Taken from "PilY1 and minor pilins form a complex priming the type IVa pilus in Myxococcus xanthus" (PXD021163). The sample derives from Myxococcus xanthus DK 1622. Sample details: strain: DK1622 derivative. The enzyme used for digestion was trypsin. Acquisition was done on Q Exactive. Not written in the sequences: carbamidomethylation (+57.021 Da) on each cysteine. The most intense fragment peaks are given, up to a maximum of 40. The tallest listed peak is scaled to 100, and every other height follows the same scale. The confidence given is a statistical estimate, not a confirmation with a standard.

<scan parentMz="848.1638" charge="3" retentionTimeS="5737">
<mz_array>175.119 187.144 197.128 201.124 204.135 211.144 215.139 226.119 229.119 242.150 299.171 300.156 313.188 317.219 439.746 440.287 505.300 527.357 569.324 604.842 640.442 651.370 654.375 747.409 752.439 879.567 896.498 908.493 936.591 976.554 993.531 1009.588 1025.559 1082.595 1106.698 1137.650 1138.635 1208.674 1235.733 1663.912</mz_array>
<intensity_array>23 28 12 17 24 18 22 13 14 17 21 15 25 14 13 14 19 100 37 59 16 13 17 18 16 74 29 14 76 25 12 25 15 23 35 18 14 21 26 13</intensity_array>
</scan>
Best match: LARPATAASGLQAVEGLGPAALPLLGK
Assignment confidence: 0.99
Alternative assignments: n/a
Chemical formula: C114H196N32O33
Share of listed intensity explained: 80%
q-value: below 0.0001
Species: Myxococcus xanthus
Measured neutral mass: 2541.470 Da
Peak annotations: 204.14 = y2, 317.22 = y3, 527.36 = y5, 640.44 = y6, 879.57 = y9, 440.29 = y9++, 936.59 = y10, 1106.70 = y12, 1235.73 = y13, 752.44 = b8, 896.50 = b10, 1009.59 = b11, 505.30 = b11++, 1137.65 = b12, 569.32 = b12++, 1208.67 = b13, 604.84 = b13++, 654.38 = b14++, 747.41 = b16++, 1663.91 = b18, 439.75 = b10-H2O++, 201.12 = VE-CO internal, 211.14 = LP internal, 226.12 = GPA internal, 229.12 = VE internal, 242.15 = LQ internal, 299.17 = GLQ internal, 300.16 = AVE internal, 313.19 = LQA internal